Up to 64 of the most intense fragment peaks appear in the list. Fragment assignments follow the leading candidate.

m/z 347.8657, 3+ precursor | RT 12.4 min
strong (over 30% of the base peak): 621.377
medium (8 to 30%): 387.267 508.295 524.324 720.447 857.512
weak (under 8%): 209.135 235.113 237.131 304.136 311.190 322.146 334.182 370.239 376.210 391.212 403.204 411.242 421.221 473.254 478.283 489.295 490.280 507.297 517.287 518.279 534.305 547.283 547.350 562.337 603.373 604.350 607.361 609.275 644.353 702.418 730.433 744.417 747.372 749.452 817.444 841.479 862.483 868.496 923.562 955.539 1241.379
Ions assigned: {"621.377": "y5", "720.447": "y6", "524.324": "y4", "387.267": "y3", "857.512": "y7", "604.350": "y5-NH3", "391.212": "internal-PHR", "235.113": "internal-PH", "322.146": "b3", "304.136": "b3-H2O", "311.190": "y5++", "490.280": "a5", "518.279": "b5", "507.297": "y4-NH3", "209.135": "internal-HV-CO", "334.182": "internal-PHV", "403.204": "b4-H2O", "421.221": "b4", "237.131": "internal-HV", "370.239": "y3-NH3"}
First choice: SPHVPHRVL
Conf.: very high, 99%
Other contenders: -
PTMs: none | Calculated monoisotopic mass: 1040.5879 Da | Mass error: -12.1 ppm | Intensity explained: 77% | Backbone bonds with an ion: 5 of 8 | From protein: Integrin beta-4 (ITGB4, P16144)

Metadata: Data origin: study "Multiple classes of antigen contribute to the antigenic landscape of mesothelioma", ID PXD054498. This one is from Homo sapiens. Recorded for this sample: material: pleural effusion cells; clinical group: epithelioid malignant pleural mesothelioma; extract: HLA class I peptides (W6/32 immunoprecipitation). Protease treatment was omitted before the peptides were measured. Spectrometer: Bruker Daltonics timsTOF series.